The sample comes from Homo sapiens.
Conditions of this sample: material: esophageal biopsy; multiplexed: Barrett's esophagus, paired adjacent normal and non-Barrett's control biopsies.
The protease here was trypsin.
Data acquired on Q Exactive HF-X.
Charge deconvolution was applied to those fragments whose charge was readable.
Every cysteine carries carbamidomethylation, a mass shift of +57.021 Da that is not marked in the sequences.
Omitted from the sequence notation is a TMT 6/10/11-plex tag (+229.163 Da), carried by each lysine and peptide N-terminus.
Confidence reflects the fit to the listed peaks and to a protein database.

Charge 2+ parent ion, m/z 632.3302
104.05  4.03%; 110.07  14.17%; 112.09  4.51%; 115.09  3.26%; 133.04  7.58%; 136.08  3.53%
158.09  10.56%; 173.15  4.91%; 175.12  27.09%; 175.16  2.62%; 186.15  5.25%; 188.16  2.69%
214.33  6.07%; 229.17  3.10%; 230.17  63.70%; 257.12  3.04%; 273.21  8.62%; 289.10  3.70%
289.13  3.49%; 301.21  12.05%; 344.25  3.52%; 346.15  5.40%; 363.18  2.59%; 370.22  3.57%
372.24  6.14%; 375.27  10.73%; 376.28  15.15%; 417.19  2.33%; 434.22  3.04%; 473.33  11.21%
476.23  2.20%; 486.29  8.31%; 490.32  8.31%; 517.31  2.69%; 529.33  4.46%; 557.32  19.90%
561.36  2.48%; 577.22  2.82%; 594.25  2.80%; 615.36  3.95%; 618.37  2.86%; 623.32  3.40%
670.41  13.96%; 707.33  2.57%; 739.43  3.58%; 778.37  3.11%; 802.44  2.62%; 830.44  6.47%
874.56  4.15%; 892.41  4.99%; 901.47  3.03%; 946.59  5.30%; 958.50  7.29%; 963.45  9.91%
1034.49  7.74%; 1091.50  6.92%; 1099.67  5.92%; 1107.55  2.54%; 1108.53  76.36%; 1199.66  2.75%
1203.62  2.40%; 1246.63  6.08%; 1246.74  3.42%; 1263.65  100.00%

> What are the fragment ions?
175.12 (y1 +R), 363.18 (y3 +GM), 434.22 (y4 +A), 594.25 (y5 +C), 707.33 (y6 +L), 778.37 (y7 +A), 892.41 (y8 +N), 963.45 (y9 +A), 301.21 (b1 +A), 372.24 (b2 +A), 486.29 (b3 +N), 557.32 (b4 +A), 670.41 (b5 +L), 830.44 (b6 +C), 901.47 (b7 +A), 958.50 (b8 +G), 158.09 (y1-NH3), 289.13 (y2-NH3), 346.15 (y3-NH3), 417.19 (y4-NH3), 577.22 (y5-NH3), 273.21 (a1), 344.25 (a2), 529.33 (a4), 802.44 (a6), 623.32 (parent-H2O++), 1263.65 (parent), 257.12 (int(ANA)), 289.10 (int(CAG)), 104.05 (Imm-M), 112.09 (Imm-R-NH3), 133.04 (Imm-C(cam)), 230.17 (whole tag)

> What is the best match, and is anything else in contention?
AANALCAGMR, 99%

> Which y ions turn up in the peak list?
y1, y3, y4, y5, y6, y7, y8 and y9.

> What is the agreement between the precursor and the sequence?
Calc. m/z 632.3286, error +2.5 ppm.

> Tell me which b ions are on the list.
b1, b2, b3, b4, b5, b6, b7 and b8.